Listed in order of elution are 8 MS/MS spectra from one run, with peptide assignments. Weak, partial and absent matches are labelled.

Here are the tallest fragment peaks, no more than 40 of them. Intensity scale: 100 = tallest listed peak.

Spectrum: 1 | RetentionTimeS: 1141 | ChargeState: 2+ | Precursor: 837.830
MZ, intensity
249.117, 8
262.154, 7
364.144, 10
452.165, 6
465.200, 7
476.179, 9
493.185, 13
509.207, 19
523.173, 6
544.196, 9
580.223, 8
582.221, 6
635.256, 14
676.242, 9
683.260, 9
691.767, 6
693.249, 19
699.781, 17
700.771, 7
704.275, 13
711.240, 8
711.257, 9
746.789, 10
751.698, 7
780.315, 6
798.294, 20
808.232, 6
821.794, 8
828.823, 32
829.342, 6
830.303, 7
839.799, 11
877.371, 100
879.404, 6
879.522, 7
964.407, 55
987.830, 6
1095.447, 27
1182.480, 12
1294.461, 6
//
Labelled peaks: none made
Call: unidentified
Observed mass: 1673.645 Da

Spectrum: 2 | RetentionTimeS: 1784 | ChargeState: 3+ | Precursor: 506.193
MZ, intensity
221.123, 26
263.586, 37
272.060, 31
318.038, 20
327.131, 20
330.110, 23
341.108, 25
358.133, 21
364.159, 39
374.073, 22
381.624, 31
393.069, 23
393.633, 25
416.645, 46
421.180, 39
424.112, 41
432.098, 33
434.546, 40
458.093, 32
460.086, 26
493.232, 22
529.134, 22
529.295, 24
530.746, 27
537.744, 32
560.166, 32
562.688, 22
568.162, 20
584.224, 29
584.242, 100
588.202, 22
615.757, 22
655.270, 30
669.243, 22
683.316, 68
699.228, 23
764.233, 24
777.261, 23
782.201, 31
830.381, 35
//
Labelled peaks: none made
Call: no confident match
Observed mass: 1515.557 Da

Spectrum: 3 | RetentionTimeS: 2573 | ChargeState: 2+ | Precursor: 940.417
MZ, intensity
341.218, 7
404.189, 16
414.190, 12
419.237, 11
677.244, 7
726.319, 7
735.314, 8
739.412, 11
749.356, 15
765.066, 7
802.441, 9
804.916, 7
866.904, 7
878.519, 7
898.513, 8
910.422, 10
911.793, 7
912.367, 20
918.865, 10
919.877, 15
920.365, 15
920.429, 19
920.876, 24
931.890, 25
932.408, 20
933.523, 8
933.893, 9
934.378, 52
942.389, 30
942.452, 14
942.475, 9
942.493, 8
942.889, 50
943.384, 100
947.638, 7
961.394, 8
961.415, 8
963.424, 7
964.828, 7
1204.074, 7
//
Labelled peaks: 414.190 b4
Call: TQSPQNC[Carbamidomethyl]SIIQEMGMR 0.40; KNPVYDPQAMELESEE via the M+1 peak 0.15; something unlisted 0.45
More than one sequence is compatible with the scan.
Observed mass: 1878.819 Da

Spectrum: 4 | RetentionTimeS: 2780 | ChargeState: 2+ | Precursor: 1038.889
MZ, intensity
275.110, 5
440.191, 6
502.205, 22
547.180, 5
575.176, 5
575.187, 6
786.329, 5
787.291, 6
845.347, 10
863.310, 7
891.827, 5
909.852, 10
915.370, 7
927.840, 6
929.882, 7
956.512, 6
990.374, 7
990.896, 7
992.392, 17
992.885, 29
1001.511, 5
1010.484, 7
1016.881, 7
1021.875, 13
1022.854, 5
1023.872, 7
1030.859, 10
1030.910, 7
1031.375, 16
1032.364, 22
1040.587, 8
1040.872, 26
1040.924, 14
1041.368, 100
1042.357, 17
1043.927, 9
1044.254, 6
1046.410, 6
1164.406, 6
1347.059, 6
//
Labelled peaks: 909.852 y20²⁺; 502.205 b4; 915.370 b9; 1046.410 b10
Call: EEKDPGMGAMGGM[Oxidation]GGGMGGGMF 0.25; EEKDPGMGAMGGMGGGM[Oxidation]GGGMF 0.20; EEKDPGMGAMGGMGGGMGGGM[Oxidation]F 0.15; something unlisted 0.40
Same sequence; the site is what is uncertain.
Observed mass: 2075.763 Da

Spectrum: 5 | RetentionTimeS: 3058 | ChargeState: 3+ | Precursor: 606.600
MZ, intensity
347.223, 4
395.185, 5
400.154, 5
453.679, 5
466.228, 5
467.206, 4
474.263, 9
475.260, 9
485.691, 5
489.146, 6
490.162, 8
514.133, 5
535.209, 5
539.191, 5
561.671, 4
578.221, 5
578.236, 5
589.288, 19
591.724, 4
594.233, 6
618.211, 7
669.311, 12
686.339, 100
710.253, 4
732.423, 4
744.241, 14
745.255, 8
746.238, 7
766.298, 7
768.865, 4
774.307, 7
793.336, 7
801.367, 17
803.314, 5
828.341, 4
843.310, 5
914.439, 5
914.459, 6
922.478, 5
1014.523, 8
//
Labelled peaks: none made
Call: none found
Observed mass: 1816.778 Da

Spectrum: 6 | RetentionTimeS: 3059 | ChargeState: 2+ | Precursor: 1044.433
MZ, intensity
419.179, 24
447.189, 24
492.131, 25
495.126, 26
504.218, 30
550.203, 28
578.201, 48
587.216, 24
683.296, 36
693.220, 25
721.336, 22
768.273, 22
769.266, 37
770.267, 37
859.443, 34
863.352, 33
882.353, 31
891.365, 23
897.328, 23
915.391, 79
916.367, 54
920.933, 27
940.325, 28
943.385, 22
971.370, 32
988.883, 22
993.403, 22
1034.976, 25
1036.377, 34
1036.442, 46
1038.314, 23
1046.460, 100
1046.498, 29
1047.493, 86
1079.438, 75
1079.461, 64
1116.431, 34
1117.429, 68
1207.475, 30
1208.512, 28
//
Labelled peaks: 915.391 y7; 768.273 b6; 587.216 b5-H2O; 863.352 b7-H2O
Call: IC[Carbamidomethyl]DTDYIQYPNYC[Carbamidomethyl]SFK via the M+1 peak 0.20; YHEGDTNVYQNDNMYPK 0.15; something unlisted 0.65
More than one sequence is compatible with the scan.
Observed mass: 2086.851 Da (M+1 peak)

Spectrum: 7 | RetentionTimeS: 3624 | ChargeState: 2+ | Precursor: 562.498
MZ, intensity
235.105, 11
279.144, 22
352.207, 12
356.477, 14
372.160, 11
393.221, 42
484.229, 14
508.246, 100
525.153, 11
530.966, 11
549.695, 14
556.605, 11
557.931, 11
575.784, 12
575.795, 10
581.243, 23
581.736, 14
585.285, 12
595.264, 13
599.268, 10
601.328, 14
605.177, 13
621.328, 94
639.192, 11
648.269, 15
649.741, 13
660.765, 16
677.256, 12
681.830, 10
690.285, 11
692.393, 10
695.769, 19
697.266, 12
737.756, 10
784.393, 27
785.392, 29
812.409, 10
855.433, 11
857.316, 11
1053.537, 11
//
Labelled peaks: none made
Call: no confident match
Observed mass: 1122.981 Da

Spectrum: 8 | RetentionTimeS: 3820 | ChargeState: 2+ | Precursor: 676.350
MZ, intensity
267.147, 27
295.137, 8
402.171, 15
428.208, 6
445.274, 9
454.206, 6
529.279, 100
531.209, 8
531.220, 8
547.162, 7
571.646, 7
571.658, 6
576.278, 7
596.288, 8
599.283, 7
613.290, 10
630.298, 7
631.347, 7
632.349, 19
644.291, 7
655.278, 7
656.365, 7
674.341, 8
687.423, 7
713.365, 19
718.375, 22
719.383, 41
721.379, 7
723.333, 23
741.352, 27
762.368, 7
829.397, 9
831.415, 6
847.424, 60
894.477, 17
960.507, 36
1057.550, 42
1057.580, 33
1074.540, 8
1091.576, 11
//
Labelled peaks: 445.274 y4; 631.347 y5; 718.375 y6; 847.424 y7; 960.507 y8; 1057.580 y9; 529.279 y9²⁺; 295.137 b2; 829.397 y7-H2O; 267.147 a2; 402.171 SWQ internal; 613.290 PLESW internal; 741.352 PLESWQ internal
Call: FFPLESWQIGK 0.98
Calculated monoisotopic mass: 1350.6972 Da; Observed mass: 1350.685 Da

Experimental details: Sample conditions: organism: Macaca fascicularis; material: sperm. The digestion used trypsin. What were the spectra measured on? timsTOF Pro.